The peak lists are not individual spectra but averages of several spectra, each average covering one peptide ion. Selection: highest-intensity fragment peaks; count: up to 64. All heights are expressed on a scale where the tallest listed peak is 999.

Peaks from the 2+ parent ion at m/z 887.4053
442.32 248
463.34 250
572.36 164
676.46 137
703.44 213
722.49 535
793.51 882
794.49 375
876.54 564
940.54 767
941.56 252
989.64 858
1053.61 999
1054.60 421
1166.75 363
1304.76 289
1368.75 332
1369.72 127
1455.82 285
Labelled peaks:
722.49,y6
793.51,y7 +A
940.54,y8 +M(ox)
1053.61,y9 +L
1166.75,y10 +I
1368.75,y12 +SD
1455.82,y13 +S
442.32,y4-H2O
703.44,b7-H2O
794.49,y7 13C
941.56,y8 13C
1054.60,y9 13C
1369.72,y12 13C
Peptide: GC(cam)TSSDILM(ox)AFDEAIK
P(correct): 0.90
Other contenders: none close
Modifications: carbamidomethylation on C2 and oxidation on M9
Chemical formula: C74H120N18O28S2
Backbone bonds with an ion: 7 of 15
Stretches of unproven order: G1-T3, S5-D6, F11-K16

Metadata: Source organism: Zea mays. MS2 fragmentation method: HCD. Low-resolution MS/MS; allow 0.5 m/z on fragment masses.